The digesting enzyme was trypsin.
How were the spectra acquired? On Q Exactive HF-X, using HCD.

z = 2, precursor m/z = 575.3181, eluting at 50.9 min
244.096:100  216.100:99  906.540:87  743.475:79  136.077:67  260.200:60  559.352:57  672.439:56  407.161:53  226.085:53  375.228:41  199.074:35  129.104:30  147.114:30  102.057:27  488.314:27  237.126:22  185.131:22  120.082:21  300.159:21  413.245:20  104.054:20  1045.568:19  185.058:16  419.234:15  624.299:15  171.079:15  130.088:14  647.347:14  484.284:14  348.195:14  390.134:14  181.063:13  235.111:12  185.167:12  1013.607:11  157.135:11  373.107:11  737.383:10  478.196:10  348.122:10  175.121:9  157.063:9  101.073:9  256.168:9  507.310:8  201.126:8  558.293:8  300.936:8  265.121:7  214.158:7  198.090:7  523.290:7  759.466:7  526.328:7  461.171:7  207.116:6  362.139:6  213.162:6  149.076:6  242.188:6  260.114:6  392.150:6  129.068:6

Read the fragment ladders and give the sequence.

Precursor (2+) at m/z 575.3181: neutral mass 1148.622 Da.

y series (read from the C-terminus; start 19.018, water plus a proton):
y1 147.114: +128.096 = K
y2 260.200: +113.086 = L/I
y3 375.228: +115.028 = D
y4 488.314: +113.086 = L/I
y5 559.352: +71.038 = A
y6 672.439: +113.087 = L/I
y7 743.475: +71.036 = A
y8 906.540: +163.065 = Y
Remainder from the last y ion to MH+: 243.09 = possibly D + Q, or E + N, or G + W (order not shown)

b series, N-terminal residue first, counted from a proton (1.007):
b2 244.096: +243.089 = possibly D + Q, or E + N, or G + W (order not shown)
b3 407.161: +163.065 = Y
b4 478.196: +71.035 = A

That gives {243.089}YALALDLK; these steps do not settle the rest. I and L are not distinguished.

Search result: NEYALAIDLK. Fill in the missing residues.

- NE: calculated 243.086, observed 243.089
Peptide mass: 1148.608 Da (calculated).

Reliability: 99%
Fragment matches:
244.096  b2
216.100  a2
906.540  y8
743.475  y7
136.077  imm(Y)
260.200  y2
559.352  y5
672.439  y6
407.161  b3
226.085  b2-H2O
375.228  y3
129.104  y1-H2O
147.114  y1
102.057  imm(E)
488.314  y4
185.131  int. AL
300.159  int. AID
413.245  int. LAID
419.234  int. YALA
130.088  y1-NH3
348.195  int. YAL
390.134  b3-NH3
235.111  int. YA
157.135  int. AL-CO
478.196  b4
256.168  int. ALA
461.171  b4-NH3
207.116  int. YA-CO
242.188  y2-H2O